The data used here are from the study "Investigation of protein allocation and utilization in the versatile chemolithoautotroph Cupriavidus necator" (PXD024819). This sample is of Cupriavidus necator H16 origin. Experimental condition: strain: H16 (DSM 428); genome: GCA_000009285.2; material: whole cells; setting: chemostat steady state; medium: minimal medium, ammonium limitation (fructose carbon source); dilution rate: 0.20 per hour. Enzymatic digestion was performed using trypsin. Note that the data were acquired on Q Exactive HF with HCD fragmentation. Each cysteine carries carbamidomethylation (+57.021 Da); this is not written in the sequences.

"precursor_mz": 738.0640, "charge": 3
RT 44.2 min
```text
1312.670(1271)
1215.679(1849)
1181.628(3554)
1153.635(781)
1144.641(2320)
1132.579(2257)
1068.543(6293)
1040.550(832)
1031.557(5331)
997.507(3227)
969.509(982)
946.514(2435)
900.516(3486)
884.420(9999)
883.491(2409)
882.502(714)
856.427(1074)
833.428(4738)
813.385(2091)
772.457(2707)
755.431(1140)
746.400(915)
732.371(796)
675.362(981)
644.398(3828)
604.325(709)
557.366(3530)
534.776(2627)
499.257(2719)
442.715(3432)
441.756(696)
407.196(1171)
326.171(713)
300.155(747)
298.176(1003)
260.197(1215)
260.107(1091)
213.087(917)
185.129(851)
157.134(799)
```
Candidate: ARAEQEAGAIALMQQSPSLIK
Estimated confidence: uncertain, 50%
Close rivals: ARAEQEAGALALMQQSPSLIK [uncertain, 50%]
I/L variants: identical fragment masses.
Observed mass: 2211.170 Da
Peak assignments under the best match:
m/z 260.20: y2 +IK
m/z 557.37: y5 +PSL
m/z 644.40: y6 +S
m/z 772.46: y7 +Q
m/z 900.52: y8 +Q
m/z 1031.56: y9 +M
m/z 1144.64: y10 +L
m/z 1215.68: y11 +A
m/z 813.39: b8
m/z 407.20: b8^2+
m/z 884.42: b9 +A
m/z 442.72: b9^2+
m/z 997.51: b10 +I
m/z 499.26: b10^2+
m/z 1068.54: b11 +A
m/z 534.78: b11^2+
m/z 1181.63: b12 +L
m/z 1312.67: b13 +M
m/z 755.43: y7-17
m/z 882.50: y8-18
m/z 883.49: y8-17
m/z 441.76: y8-18^2+
m/z 856.43: a9
m/z 969.51: a10
m/z 1040.55: a11
m/z 1153.64: a12
m/z 157.13: AI-28 internal
m/z 185.13: AI internal
m/z 260.11: MQ internal
m/z 298.18: PSL internal
Likely also present: ETIGEISAAAQVMR (2+, m/z 738.38): y5 604.33, y6 675.36, y7 746.40, y8 833.43, y9 946.51, y11 1132.58